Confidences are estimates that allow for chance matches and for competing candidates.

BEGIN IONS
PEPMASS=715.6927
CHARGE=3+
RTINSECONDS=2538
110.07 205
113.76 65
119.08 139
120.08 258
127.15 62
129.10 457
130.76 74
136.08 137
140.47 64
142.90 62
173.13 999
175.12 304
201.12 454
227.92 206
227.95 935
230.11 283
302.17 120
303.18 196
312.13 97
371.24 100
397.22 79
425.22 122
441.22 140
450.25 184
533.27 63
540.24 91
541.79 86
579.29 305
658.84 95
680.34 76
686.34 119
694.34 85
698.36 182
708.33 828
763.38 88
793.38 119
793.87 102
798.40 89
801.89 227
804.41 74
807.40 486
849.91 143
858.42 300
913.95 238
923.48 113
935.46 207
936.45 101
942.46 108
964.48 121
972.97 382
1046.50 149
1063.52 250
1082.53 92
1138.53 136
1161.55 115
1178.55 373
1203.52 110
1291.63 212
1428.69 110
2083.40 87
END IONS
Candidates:
  SLTQLSSHLDQQVEEFQR (secure, 99%)
Mods: none
Formula: C91H145N27O33
Error: +3.0 ppm
Bond coverage: 15 of 17
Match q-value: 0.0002
Taxon: Heterocephalus glaber
Observed mass: 2144.056 Da
Order taken from the database: S1-L2
Peak labels: immonium H at 110.07, immonium F at 120.08, a2 at 173.13, y1 at 175.12, b2 at 201.12, int(TQ) at 230.11, b3 at 302.17, y2 at 303.18, int(SSH) at 312.13, int(LSSH) at 425.22, y3 at 450.25, b10-NH3++ at 533.27, y4 at 579.29, y5 at 708.33, y13-NH3++ at 793.38, y13++ at 801.89, y6 at 807.40, y14-NH3++ at 849.91, y14++ at 858.42, y15-NH3++ at 913.95, y7 at 935.46, y16++ at 972.97, y8-NH3 at 1046.50, y8 at 1063.52, b10 at 1082.53, y9 at 1178.55, y10 at 1291.63, y11 at 1428.69

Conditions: Species in the dataset: Mus musculus and Heterocephalus glaber. Sample conditions: extract: in-gel tryptic digest. The digest was prepared with trypsin. Acquired on Orbitrap Exploris 480 with HCD.